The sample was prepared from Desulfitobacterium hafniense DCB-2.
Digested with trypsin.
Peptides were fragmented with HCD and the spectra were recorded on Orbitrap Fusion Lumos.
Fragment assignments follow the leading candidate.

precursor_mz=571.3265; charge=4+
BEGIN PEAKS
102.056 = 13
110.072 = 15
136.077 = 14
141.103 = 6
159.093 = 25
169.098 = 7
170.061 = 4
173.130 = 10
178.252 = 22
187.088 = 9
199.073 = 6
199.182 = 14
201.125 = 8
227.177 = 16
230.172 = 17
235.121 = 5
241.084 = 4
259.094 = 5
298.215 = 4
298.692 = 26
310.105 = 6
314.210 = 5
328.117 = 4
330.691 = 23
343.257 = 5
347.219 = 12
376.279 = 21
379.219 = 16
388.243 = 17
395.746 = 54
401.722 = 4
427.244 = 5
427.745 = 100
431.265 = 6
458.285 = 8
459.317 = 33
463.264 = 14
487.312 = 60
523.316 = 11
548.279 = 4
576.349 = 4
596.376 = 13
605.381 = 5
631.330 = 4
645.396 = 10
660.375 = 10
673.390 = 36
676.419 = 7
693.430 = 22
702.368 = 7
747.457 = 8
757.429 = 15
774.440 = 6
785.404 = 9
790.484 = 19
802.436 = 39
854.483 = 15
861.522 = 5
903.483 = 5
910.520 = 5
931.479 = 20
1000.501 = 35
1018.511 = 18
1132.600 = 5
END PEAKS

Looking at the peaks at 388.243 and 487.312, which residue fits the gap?
That is a gap of 99.069, so it matches valine (V) (residue mass 99.068).

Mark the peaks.
102.056 -> Imm-E, 110.072 -> Imm-H, 141.103 -> internal AP-28, 159.093 -> Imm-W, 169.098 -> internal AP, 173.130 -> internal TV-28, 199.182 -> internal II-28, 201.125 -> internal TV, 227.177 -> internal II, 230.172 -> cleaved tag, 235.121 -> internal PH, 241.084 -> internal EE-18, 259.094 -> internal EE, 298.215 -> internal ILA, 298.692 -> y3-64^2, 314.210 -> internal SII, 330.691 -> y3^2, 347.219 -> y4-64^2, 376.279 -> y1, 379.219 -> y4^2, 388.243 -> b2, 395.746 -> y5-64^2, 427.745 -> y5^2, 431.265 -> y6-64^2, 459.317 -> a3, 463.264 -> y6^2, 487.312 -> b3, 523.316 -> y2, 576.349 -> y8^2, 596.376 -> y3-64, 645.396 -> a4, 660.375 -> y3, 673.390 -> b4, 693.430 -> y4-64, 757.429 -> y4, 774.440 -> a5, 790.484 -> y5-64, 802.436 -> b5, 854.483 -> y5, 861.522 -> y6-64, 903.483 -> a6, 931.479 -> b6, 1000.501 -> b7-18, 1018.511 -> b7

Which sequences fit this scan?
[TMT6plex]-GTVWEESIILAPPHM[Oxidation]K[TMT6plex] (prob. 99%)

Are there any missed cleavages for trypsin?
None present.

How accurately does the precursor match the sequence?
Calculated m/z 571.3209 implies an error of +9.7 ppm.

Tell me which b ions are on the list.
b2, b3, b4, b5, b6 and b7.